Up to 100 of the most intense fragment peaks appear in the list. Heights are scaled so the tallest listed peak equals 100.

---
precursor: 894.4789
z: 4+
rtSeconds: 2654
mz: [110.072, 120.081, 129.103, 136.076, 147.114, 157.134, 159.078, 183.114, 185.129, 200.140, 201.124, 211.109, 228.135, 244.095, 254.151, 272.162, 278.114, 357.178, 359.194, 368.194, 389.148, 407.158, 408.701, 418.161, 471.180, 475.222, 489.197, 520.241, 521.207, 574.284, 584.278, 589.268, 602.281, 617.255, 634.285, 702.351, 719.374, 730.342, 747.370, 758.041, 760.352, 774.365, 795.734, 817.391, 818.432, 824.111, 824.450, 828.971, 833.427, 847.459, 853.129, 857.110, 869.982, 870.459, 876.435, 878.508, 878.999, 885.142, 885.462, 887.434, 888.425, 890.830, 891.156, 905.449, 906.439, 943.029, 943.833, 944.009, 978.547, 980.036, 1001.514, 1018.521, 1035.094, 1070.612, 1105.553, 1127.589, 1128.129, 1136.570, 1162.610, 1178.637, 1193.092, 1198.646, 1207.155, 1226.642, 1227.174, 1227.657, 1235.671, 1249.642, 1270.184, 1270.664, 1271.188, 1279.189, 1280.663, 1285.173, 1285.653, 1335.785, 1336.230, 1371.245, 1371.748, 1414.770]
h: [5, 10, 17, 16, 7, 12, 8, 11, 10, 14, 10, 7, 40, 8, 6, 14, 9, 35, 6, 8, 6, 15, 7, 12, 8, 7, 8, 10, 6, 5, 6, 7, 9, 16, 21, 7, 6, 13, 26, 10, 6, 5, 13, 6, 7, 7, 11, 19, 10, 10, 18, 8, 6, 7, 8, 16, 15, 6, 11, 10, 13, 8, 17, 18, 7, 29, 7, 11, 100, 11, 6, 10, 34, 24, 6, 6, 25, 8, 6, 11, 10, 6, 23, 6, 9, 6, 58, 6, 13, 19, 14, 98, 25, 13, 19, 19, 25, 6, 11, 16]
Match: LNEYNISAISGGTDAIAEVTVRLENQEKEVIAK
Estimated probability: 0.99
Elemental formula: C154H256N42O55 | Theoretical neutral mass: 3573.8526 Da | Precursor error: +9.5 ppm | Bonds covered: 19 of 32 | From protein: 2-isopropylmalate synthase (leuA, Q6LYC8) | Location: 459-491 | Residues whose order the peaks leave open: L1-N2, T20-A32
Assignments: y_1+ (147.11), y_14++ (828.97), y_15++ (878.51), y_16++ (943.03), y_17++ (978.55), y_18++ (1035.09), y_19++ (1070.61), y_20++ (1128.13), y_21++ (1178.64), y_22++ (1207.16), y_23++ (1235.67), y_23+++ (824.11), y_24++ (1279.19), y_24+++ (853.13), y_25+++ (890.83), y_26++ (1371.25), y_27++ (1414.77), b_2+ (228.14), b_3+ (357.18), b_4+ (520.24), b_5+ (634.29), b_6+ (747.37), b_8+ (905.45), b_9+ (1018.52), b_10+ (1105.55), y_1-H2O+ (129.10), y_2-NH3+ (201.12), y_15-NH3++ (869.98), y_22-NH3++ (1198.65), y_23-H2O++ (1226.64), y_23-NH3++ (1227.17), y_24-H2O++ (1270.18), y_24-NH3++ (1270.66), b_2-NH3+ (211.11), b_5-NH3+ (617.26), b_6-NH3+ (730.34), b_7-NH3+ (817.39), b_8-H2O+ (887.43), b_8-NH3+ (888.43), b_9-NH3+ (1001.51), a_2+ (200.14), a_6+ (719.37), AI-CO internal (157.13), SA internal (159.08), AI internal (185.13), NE internal (244.10), ISA-H2O internal (254.15), ISA internal (272.16), YN internal (278.11), SAIS internal (359.19), NEY-H2O internal (389.15), NEY internal (407.16), imm Y (136.08), y_23+++ isotope (824.45), y_26++ isotope (1371.75)

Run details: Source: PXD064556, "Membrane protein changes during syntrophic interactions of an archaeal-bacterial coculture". The study's record names Nitratidesulfovibrio vulgaris str. Hildenborough and Methanococcus maripaludis S2. Sample conditions: material: whole cells; medium: CCMA medium, anaerobic, 37 °C; time: stationary phase. The digestion used trypsin. MS2 spectra: HCD, acquired on Orbitrap Exploris 480.